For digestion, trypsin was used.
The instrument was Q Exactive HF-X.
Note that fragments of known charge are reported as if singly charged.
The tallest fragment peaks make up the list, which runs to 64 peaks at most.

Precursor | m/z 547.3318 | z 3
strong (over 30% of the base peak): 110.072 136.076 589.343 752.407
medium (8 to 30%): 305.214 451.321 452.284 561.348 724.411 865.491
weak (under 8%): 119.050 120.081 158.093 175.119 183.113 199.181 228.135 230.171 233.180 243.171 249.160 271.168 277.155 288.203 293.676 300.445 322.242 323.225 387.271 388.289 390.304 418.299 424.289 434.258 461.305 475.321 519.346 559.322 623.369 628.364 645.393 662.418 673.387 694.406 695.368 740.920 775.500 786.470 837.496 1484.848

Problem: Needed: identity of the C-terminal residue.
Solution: Residue: lysine (K).

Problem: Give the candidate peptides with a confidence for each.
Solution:
- [+304.2071]-FHYLLNPK[+304.2071] - 0.99

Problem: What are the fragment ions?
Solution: 451.321 is y1, 662.418 is y3, 775.500 is y4, 452.284 is b1, 589.343 is b2, 752.407 is b3, 865.491 is b4, 645.393 is y3-NH3, 424.289 is a1, 561.348 is a2, 724.411 is a3, 837.496 is a4, 228.135 is internal-LN, 249.160 is internal-YL-CO, 277.155 is internal-YL, 110.072 is immonium H, 120.081 is immonium F, 136.076 is immonium Y, 305.214 is tag ion

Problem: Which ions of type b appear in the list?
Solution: b1, b2, b3 and b4.

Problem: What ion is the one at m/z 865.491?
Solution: The peak at m/z 865.491 comes from b4, that is, the first 4 residues (FHYL), charge 1+.

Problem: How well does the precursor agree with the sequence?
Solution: With a calculated m/z of 547.3320, the error comes to -0.4 ppm.